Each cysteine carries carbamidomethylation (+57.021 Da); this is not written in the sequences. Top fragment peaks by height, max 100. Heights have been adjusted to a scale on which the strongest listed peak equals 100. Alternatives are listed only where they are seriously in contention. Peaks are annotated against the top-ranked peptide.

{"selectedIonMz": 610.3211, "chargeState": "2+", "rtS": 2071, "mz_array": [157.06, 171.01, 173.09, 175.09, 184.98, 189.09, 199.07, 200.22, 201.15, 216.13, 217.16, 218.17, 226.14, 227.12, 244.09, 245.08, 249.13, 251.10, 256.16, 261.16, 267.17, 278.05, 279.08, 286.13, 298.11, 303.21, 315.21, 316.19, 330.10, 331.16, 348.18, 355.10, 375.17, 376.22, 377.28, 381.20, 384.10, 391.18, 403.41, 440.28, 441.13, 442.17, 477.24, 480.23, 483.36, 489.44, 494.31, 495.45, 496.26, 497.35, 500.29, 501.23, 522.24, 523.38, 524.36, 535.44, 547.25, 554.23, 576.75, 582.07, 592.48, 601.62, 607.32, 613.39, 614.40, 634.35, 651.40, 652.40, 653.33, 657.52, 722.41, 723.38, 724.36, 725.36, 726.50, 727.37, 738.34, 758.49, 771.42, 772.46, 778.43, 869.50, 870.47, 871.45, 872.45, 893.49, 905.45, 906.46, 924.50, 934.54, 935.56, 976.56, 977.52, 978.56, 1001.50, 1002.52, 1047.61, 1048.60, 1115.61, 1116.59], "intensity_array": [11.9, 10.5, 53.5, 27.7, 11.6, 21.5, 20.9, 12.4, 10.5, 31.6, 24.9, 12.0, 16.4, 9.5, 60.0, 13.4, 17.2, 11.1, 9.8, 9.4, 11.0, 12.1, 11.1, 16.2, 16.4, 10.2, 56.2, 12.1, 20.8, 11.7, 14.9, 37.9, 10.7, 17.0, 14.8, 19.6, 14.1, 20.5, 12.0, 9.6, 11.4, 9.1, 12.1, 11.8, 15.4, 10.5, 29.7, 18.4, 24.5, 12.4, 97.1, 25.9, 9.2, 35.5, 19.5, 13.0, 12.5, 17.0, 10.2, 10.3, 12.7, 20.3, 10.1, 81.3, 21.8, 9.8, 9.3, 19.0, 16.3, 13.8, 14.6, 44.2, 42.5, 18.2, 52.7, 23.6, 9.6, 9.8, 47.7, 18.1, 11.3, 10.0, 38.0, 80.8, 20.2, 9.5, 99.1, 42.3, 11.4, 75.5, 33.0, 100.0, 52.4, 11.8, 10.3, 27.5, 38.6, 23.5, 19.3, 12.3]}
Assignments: [(218.17, "y2"), (381.20, "y3"), (494.31, "y4"), (657.52, "y5"), (771.42, "y6"), (934.54, "y7"), (1047.61, "y8"), (173.09, "b2"), (286.13, "b3"), (726.50, "b6"), (1002.52, "b8"), (601.62, "parent-18^2"), (727.37, "b6 iso1"), (772.46, "y6 iso1"), (935.56, "y7 iso1"), (1048.60, "y8 iso1")]
Putative IDs:
- TALYNYLYAK	fairly high, 90%
PTMs: none
Molecular formula: C59H86N12O16
Error: -0.7 ppm
Matched intensity: 21%
Bonds covered: 7 of 9
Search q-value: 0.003
Neutral mass: 1218.628 Da

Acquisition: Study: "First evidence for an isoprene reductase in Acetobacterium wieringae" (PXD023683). The sample: organism: enrichment culture (Acetobacterium wieringae and Comamonas sp.); material: cells; medium: H2/bicarbonate minimal medium; treatment: isoprene; time: 10 days. The digest was prepared with trypsin. Fragment spectra were generated by HCD and measured on Orbitrap Fusion Lumos. Low-resolution MS/MS; allow 0.5 m/z on fragment masses.